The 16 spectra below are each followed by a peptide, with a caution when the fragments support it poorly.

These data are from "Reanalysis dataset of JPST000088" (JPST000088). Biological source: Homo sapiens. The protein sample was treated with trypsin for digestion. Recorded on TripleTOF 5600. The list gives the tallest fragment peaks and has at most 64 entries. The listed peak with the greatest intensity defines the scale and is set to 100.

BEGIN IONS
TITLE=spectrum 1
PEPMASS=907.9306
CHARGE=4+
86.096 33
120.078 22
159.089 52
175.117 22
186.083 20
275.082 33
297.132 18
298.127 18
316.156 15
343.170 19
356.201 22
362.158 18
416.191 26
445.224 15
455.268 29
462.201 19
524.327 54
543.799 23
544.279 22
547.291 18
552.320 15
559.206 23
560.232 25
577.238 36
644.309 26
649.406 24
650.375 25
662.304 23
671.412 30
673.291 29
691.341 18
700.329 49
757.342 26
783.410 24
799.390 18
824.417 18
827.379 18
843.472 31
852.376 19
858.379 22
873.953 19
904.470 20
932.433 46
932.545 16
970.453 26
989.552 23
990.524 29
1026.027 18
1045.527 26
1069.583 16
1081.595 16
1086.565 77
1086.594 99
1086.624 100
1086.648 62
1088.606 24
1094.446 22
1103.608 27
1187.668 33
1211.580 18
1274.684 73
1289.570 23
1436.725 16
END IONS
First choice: EANFDINQLYDC[Carbamidomethyl]NWVVVNC[Carbamidomethyl]STPGNFFHVLR [0.90]
PTMs: carbamidomethylation on C12 and carbamidomethylation on C19
Error: +7.4 ppm
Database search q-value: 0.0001
Labelled peaks:
  1086.59 y9
  1274.68 y11
  524.33 y4
  159.09 Imm-W
  700.33 int. PGNFFH
  932.43 b8
  577.24 b5
  86.10 Imm-L/I
  671.41 y5
  673.29 b6-NH3
  560.23 int. C[Carbamidomethyl]NWV
  543.80 y9++
  559.21 b5-H2O
  989.55 y8
  175.12 y1
  462.20 b4
  873.95 y15++
  824.42 y14++
  1069.58 y9-NH3

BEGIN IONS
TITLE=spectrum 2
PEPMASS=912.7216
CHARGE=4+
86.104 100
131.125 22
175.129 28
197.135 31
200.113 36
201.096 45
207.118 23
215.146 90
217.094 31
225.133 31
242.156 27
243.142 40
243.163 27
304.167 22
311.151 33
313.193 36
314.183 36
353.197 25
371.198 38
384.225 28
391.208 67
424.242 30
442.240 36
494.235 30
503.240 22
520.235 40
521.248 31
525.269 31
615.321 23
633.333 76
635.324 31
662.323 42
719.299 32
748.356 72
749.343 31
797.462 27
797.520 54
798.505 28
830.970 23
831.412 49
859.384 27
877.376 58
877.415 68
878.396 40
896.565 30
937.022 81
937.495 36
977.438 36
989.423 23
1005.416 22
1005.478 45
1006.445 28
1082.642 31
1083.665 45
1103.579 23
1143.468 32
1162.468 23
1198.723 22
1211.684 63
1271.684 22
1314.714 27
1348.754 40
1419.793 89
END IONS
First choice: ELLSEASFQEALQESIPDIQAHEWVPLWLLR [0.90]
PTMs: none
Error: -2.7 ppm
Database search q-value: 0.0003
Labelled peaks:
  1419.79 y11
  937.02 y15++
  877.42 b8
  1211.68 y9
  1005.48 b9
  1348.75 y10
  1082.64 y8
  896.57 y7
  830.97 y13++

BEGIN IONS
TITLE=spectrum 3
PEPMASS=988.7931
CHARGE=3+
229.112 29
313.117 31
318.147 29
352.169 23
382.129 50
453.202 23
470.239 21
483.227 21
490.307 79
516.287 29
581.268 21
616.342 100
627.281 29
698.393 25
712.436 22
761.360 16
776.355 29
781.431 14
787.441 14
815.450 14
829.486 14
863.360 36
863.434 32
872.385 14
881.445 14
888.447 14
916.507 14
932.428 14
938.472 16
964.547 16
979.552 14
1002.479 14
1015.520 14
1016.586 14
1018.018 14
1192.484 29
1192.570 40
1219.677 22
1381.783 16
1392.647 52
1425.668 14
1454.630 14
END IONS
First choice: [Gln->pyro-Glu]-QSGGSVGALEELENAFSLAEESC[Carbamidomethyl]PGISDK [0.60]; alternatively other [0.40]
Labelled peaks:
  616.34 y6
  1392.65 y13
  313.12 b4
  627.28 b8
  761.36 y14-H2O++
  1425.67 b15

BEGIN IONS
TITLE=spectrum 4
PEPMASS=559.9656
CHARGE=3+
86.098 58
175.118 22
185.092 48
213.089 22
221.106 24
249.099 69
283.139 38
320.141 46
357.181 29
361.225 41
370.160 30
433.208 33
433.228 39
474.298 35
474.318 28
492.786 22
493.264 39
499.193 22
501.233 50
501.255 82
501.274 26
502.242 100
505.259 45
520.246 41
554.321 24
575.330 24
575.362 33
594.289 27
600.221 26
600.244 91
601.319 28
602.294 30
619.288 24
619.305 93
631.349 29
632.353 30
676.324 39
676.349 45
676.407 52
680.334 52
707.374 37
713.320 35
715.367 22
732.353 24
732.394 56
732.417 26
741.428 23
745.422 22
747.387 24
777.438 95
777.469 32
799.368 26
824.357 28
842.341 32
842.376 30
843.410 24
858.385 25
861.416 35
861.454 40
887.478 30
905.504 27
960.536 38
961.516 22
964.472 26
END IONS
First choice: [Gln->pyro-Glu]-QHALSVGPQTTTLSVR [0.99]
PTMs: cyclisation to pyroglutamate on the N-terminus
Error: -5.7 ppm
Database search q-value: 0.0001
Labelled peaks:
  502.24 b5-H2O
  777.44 y7
  249.10 b2
  86.10 Imm-L/I
  676.41 y6
  320.14 b3
  676.35 b7
  361.23 y3
  520.25 b5
  493.26 y9-NH3++
  283.14 int. GPQ
  474.30 y4
  575.36 y5
  602.29 b6-NH3
  887.48 y8-H2O
  601.32 b6-H2O
  594.29 b12-NH3++
  905.50 y8
  221.11 a2
  175.12 y1
  492.79 y9-H2O++

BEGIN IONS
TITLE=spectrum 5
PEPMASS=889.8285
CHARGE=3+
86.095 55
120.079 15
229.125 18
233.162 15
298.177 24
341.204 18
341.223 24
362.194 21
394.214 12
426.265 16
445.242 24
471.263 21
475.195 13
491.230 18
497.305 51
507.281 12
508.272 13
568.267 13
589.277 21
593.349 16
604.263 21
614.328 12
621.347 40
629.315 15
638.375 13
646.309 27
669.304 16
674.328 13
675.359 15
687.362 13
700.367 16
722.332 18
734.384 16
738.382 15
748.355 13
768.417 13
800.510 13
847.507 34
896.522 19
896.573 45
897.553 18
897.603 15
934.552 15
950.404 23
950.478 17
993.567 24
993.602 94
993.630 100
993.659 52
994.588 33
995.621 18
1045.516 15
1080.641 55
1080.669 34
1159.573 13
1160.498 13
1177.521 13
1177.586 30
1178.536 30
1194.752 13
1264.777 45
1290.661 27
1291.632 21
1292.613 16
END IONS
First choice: GFGGAMTDAAALNILALSPPAQNLLLK [0.60]; alternatively other [0.40]
Labelled peaks:
  993.60 y9
  1080.64 y10
  86.10 Imm-L/I
  497.31 y9++
  1264.78 y12
  896.57 y8
  298.18 int. LSP
  950.40 b11
  604.26 b7-H2O
  120.08 Imm-F
  1177.52 b13
  1160.50 b13-NH3

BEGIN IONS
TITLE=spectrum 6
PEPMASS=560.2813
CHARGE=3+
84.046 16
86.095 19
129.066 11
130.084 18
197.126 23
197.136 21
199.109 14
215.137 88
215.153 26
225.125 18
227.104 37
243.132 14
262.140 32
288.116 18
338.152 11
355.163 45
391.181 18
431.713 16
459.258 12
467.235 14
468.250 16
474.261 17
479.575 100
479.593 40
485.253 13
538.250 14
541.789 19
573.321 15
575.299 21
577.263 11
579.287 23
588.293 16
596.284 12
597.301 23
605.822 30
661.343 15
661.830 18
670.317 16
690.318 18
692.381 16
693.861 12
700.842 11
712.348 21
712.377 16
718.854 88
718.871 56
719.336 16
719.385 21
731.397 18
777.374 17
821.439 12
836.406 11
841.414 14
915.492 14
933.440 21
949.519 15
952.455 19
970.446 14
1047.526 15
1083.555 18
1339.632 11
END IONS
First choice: ELPEQLQEHAIEDK [0.99]
PTMs: none
Error: +0.6 ppm
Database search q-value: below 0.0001
Labelled peaks:
  215.14 a2
  718.85 y12++
  262.14 y2
  579.29 b5-H2O
  597.30 y10-NH3++
  575.30 y5
  712.35 y6
  86.10 Imm-L/I
  952.46 y8-NH3
  225.13 b2-H2O
  391.18 y3
  130.08 y1-NH3
  588.29 b10++
  670.32 y11++
  243.13 b2
  841.41 y7
  1339.63 y11
  700.84 b12-NH3++

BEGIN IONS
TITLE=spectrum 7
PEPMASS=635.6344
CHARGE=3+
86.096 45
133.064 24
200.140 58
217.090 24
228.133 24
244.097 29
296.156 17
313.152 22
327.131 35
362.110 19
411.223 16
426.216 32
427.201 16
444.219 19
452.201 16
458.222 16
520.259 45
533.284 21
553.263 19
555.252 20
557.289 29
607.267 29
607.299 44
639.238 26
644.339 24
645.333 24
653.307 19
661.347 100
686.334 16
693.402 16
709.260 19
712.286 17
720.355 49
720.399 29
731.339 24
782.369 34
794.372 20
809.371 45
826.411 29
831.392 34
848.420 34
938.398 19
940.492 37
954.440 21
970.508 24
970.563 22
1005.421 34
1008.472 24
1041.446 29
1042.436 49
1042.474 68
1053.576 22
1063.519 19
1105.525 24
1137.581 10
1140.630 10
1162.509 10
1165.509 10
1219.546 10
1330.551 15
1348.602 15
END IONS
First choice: DQTVLEGGPC[Carbamidomethyl]QLSC[Carbamidomethyl]NVK [0.99]
PTMs: carbamidomethylation on C10 and carbamidomethylation on C14
Error: +2.4 ppm
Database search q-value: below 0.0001
Labelled peaks:
  520.26 y4
  86.10 Imm-L/I
  327.13 b3-H2O
  782.37 b8-H2O
  831.39 y15++
  848.42 y7
  244.10 b2
  557.29 b5
  731.34 y13++
  1008.47 y8
  1105.53 y9
  362.11 int. SC[Carbamidomethyl]N
  553.26 y9++
  686.33 b6
  1348.60 y12
  1219.55 y11

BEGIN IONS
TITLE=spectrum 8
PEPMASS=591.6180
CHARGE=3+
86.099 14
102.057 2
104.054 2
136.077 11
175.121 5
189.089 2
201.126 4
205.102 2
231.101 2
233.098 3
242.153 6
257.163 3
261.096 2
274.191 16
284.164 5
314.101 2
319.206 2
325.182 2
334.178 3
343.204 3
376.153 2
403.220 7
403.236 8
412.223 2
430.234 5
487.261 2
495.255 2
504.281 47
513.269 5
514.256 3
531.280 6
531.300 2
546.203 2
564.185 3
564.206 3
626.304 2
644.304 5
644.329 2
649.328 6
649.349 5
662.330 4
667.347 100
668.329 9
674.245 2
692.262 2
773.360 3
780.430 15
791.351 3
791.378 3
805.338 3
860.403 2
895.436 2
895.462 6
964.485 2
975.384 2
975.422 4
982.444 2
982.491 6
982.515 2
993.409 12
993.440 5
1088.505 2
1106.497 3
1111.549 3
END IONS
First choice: STLQTMESDIYTEVR [0.99]
PTMs: none
Error: +1.3 ppm
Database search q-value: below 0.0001
Labelled peaks:
  667.35 y5
  504.28 y4
  274.19 y2
  780.43 y6
  86.10 Imm-L/I
  993.41 b9
  136.08 Imm-Y
  403.24 y3
  982.49 y8
  242.15 int. LQ
  531.28 b5
  649.33 y5-H2O
  895.46 y7
  284.16 b3-H2O
  644.30 b6-H2O
  513.27 b5-H2O
  175.12 y1
  430.23 b4
  975.42 b9-H2O
  662.33 b6
  791.35 b7
  773.36 b7-H2O
  233.10 int. TM
  257.16 y2-NH3
  514.26 b5-NH3
  334.18 y5++
  1111.55 y9
  1106.50 b10
  189.09 b2
  1088.51 b10-H2O
  205.10 int. TM-CO
  231.10 int. TE
  487.26 y4-NH3
  412.22 b4-H2O
  102.06 Imm-E
  964.49 y8-H2O
  860.40 b8-H2O
  104.05 Imm-M

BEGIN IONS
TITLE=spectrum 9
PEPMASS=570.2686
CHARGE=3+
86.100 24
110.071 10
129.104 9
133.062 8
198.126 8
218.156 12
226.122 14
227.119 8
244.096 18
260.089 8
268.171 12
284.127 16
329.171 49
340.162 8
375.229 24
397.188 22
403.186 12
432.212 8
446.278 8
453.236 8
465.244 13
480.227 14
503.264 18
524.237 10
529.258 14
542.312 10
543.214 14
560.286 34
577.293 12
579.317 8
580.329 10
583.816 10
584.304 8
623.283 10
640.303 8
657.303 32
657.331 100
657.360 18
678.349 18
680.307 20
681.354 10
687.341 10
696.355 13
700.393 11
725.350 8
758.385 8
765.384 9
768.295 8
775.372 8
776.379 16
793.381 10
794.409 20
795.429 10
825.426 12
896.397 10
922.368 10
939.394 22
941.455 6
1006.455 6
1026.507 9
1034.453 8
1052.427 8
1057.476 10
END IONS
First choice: DGSPGEPGANGLPGAAGER [0.90]
PTMs: none
Error: +1.6 ppm
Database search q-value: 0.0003
Labelled peaks:
  657.33 y7
  329.17 y7++
  560.29 y6
  397.19 int. PGANG
  939.39 b11
  503.26 y5
  284.13 int. PGE
  543.21 b6
  922.37 b11-NH3
  260.09 b3
  432.21 y4
  640.30 y7-NH3
  1034.45 b12-H2O
  340.16 int. PGAN
  725.35 y16++

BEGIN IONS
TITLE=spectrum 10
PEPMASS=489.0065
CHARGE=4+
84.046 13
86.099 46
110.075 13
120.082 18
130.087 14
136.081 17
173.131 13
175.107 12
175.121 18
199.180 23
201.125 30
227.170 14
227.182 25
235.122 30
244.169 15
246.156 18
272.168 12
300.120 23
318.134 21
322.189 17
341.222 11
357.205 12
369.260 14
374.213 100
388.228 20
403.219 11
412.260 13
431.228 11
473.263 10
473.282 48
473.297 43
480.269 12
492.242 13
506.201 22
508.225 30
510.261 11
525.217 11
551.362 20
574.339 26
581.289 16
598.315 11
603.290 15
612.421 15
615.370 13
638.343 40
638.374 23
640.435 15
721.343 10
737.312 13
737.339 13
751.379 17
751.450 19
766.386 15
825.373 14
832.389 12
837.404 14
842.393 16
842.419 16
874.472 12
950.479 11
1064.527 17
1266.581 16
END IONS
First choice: TTDLSIQPHSADLTVQAR [0.90]
PTMs: none
Error: +0.3 ppm
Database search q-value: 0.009
Labelled peaks:
  374.21 y3
  473.28 y4
  86.10 Imm-L/I
  574.34 y5
  300.12 b3-H2O
  318.13 b3
  175.12 y1
  246.16 y2
  1266.58 b12
  175.11 a2

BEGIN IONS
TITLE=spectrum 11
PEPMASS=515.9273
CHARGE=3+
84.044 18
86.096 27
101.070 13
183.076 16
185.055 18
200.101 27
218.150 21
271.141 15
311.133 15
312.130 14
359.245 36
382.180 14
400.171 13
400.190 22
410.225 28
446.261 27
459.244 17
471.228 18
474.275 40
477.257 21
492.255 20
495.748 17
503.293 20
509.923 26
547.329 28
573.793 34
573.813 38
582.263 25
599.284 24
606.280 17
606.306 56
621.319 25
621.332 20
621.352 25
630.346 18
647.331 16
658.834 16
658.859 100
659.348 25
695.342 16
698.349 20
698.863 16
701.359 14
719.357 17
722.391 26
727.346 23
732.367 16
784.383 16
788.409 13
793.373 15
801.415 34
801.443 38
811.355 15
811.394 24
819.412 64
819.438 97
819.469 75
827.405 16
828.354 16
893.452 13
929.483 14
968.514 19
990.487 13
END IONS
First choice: AQAEAQQPTFDALR [0.99]
PTMs: none
Error: +1.1 ppm
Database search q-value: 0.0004
Labelled peaks:
  819.44 y7
  474.28 y4
  359.25 y3
  801.42 y7-H2O
  573.79 y10++
  410.23 y7++
  86.10 Imm-L/I
  200.10 b2
  509.92 precursor-H2O+++
  722.39 y6
  582.26 b6-NH3
  599.28 b6
  727.35 b7
  400.19 b4
  492.26 y13+++
  621.33 y5
  84.04 Imm-E-H2O
  471.23 b5
  183.08 b2-NH3
  271.14 b3
  382.18 b4-H2O
  929.48 y8-H2O

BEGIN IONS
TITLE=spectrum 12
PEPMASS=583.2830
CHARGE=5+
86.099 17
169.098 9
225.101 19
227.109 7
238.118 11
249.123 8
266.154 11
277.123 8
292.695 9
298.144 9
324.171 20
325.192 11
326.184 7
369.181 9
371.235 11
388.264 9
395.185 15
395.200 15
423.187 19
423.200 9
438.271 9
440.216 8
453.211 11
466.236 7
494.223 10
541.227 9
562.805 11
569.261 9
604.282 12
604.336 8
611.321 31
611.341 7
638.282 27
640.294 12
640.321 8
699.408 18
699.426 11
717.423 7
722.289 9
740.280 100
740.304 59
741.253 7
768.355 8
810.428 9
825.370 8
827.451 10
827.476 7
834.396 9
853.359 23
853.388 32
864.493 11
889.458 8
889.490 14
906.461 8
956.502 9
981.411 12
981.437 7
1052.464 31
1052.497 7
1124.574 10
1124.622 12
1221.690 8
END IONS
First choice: SHVEDGDIAGAPASSPEAPPAEQDPVQLK [0.90]
PTMs: none
Error: -1.7 ppm
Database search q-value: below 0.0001
Labelled peaks:
  740.28 b7
  1052.46 b11
  611.32 y11++
  638.28 int. PPAEQD
  853.36 b8
  324.17 b3
  225.10 b2
  699.41 y6
  86.10 Imm-L/I
  371.24 y3-NH3
  453.21 b4
  562.81 y10++
  1124.57 y10
  827.45 y7
  169.10 int. AP
  541.23 int. PAEQD
  292.70 y5++
  810.43 y7-NH3
  569.26 int. PASSPE
  438.27 int. PVQL
  956.50 y8
  825.37 a8
  440.22 int. QDPV
  227.11 b4++
  981.44 b10

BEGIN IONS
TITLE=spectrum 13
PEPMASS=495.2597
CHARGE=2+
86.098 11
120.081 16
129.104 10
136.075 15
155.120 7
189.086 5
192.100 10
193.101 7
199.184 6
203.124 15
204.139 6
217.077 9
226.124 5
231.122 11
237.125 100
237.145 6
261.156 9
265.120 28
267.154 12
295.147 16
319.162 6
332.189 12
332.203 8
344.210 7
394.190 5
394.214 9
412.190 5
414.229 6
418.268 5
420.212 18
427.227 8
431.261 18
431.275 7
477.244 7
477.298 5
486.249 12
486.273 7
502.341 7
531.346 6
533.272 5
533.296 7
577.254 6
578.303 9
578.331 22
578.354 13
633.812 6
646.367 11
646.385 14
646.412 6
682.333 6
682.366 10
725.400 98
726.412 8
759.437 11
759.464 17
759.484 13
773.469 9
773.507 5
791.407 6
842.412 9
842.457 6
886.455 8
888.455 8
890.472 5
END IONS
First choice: TYFFVANK [0.99]
PTMs: none
Error: +3.1 ppm
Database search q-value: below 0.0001
Labelled peaks:
  237.13 a2
  725.40 y6
  265.12 b2
  578.33 y5
  431.26 y4
  120.08 Imm-F
  295.15 int. FF
  136.08 Imm-Y
  486.25 precursor-H2O++
  332.19 y3
  129.10 y1-H2O
  394.21 int. FFV
  261.16 y2
  888.46 y7
  414.23 y4-NH3
  412.19 b3

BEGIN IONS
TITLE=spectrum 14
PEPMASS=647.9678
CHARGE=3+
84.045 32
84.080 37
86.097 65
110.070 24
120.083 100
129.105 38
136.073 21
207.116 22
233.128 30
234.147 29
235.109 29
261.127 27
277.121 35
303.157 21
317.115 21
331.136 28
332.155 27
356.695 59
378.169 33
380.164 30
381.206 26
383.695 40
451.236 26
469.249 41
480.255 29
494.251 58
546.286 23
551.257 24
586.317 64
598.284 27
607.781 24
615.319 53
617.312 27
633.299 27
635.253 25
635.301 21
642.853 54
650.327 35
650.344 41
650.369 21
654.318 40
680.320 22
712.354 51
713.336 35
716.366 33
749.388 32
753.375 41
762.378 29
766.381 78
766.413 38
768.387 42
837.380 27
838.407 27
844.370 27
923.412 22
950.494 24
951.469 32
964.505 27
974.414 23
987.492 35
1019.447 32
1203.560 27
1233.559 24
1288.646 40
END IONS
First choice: SNDIDLEGFDSVVSSTEK [0.90]
PTMs: none
Error: -1.8 ppm
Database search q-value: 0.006
Labelled peaks:
  120.08 Imm-F
  86.10 Imm-L/I
  84.08 Imm-K-NH3
  650.33 y6
  951.47 y9
  84.05 Imm-E-H2O
  633.30 y6-NH3
  844.37 b8
  551.26 y5
  974.41 b9-NH3
  317.12 b3

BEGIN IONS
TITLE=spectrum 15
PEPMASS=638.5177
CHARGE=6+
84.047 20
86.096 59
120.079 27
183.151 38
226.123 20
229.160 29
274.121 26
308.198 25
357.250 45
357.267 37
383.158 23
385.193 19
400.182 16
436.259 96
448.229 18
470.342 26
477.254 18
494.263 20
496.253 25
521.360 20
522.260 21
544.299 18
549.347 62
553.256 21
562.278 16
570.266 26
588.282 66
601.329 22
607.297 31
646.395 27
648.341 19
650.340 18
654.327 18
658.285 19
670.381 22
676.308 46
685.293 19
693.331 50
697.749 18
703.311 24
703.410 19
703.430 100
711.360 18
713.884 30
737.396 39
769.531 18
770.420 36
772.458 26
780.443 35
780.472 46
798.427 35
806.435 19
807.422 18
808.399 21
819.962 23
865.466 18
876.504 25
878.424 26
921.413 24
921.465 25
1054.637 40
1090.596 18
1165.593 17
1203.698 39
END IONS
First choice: LSSSFGNLDPFGTGQPLPPLQIPQQTAQHSIVLPLK [0.60]; alternatively other [0.40]
Labelled peaks:
  86.10 Imm-L/I
  693.33 b7
  676.31 b7-NH3
  357.25 y3
  1054.64 y19++
  780.44 y14++
  120.08 Imm-F
  470.34 y4
  522.26 b5
  494.26 a5
  703.41 y19+++
  769.53 y7

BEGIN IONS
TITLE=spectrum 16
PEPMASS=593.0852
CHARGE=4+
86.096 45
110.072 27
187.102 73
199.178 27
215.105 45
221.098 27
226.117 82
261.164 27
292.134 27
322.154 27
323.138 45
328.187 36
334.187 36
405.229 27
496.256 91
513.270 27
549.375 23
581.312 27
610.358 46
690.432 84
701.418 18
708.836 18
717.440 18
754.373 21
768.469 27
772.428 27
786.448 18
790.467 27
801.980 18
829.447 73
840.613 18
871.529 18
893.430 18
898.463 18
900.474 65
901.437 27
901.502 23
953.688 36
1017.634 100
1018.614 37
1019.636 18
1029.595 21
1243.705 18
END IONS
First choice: DVLLLVHNLPQNLAGYIWYK [0.90]
PTMs: none
Error: +7.3 ppm
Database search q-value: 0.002
Labelled peaks:
  496.26 y3
  900.47 y7
  86.10 Imm-L/I
  215.11 b2
  328.19 b3
  110.07 Imm-H
  790.47 b7